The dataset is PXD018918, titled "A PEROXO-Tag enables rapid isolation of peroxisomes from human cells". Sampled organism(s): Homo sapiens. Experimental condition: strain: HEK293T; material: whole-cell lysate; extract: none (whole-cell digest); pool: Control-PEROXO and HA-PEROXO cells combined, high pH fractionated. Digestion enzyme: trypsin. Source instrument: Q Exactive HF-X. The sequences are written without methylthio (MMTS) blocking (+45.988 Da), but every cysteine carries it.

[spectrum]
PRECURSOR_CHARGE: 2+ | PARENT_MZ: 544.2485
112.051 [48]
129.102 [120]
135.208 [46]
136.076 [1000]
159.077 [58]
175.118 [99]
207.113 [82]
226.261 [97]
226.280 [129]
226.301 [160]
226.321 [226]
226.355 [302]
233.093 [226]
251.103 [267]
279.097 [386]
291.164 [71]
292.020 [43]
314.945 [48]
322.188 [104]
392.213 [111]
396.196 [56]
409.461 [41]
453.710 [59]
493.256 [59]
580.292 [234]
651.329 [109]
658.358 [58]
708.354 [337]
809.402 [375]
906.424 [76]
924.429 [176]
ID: YDTGASTTGSK
Confidence: 99%
Lower-ranked matches: none
Mods: none
Monoisotopic mass: 1086.4829 Da
Precursor mass error: -0.4 ppm
Precursor neutral mass: 1086.482 Da
Order not fixed by the main ion series: G9-K11
Fragment assignments: 129.102 -> y1-H2O, 136.076 -> imm Y, 159.077 -> internal-TG, 251.103 -> a2, 279.097 -> b2, 291.164 -> y3, 392.213 -> y4, 396.196 -> y9-H2O++, 453.710 -> y10-H2O++, 493.256 -> y5, 580.292 -> y6, 651.329 -> y7, 708.354 -> y8, 809.402 -> y9, 906.424 -> y10-H2O, 924.429 -> y10